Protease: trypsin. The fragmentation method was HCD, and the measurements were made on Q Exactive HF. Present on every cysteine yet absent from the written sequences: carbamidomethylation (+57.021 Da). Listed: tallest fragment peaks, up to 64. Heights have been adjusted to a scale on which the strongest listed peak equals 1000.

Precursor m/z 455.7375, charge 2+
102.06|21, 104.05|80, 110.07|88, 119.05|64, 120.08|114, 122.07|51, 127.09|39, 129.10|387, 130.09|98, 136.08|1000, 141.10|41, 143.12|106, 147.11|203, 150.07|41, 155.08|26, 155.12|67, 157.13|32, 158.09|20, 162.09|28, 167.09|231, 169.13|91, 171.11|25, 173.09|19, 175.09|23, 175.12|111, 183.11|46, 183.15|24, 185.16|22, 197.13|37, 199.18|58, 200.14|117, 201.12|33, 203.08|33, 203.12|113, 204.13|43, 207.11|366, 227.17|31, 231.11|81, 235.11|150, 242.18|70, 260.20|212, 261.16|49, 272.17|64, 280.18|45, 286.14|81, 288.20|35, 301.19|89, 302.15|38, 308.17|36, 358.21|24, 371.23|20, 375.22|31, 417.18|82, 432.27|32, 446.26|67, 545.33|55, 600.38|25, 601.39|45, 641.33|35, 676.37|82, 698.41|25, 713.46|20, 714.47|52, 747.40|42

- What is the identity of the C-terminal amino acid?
  Residue: lysine (K).

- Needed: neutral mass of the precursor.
  M = (m/z − 1.00728) × 2 = 909.460 Da.

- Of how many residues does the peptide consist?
  A total of 8 residues.

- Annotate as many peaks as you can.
  136.08 (immonium Y); 129.10 (y1-H2O); 207.11 (a2); 260.20 (y2); 147.11 (y1); 235.11 (b2); 203.12 (internal MV-CO); 143.12 (internal VA-CO); 130.09 (y1-NH3); 417.18 (internal MVAD); 676.37 (y6); 286.14 (internal VAD); 231.11 (internal MV); 104.05 (immonium M); 242.18 (y2-H2O); 446.26 (y4); 545.33 (y5); 747.40 (y7); 302.15 (internal AMV); 203.08 (internal AM); 375.22 (y3); 171.11 (internal VA); 175.09 (internal AM-CO)

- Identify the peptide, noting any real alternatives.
  YAMVADIK (0.99)

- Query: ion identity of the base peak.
  The peak at m/z 136.08 is assigned to immonium Y, which represents the immonium ion of tyrosine.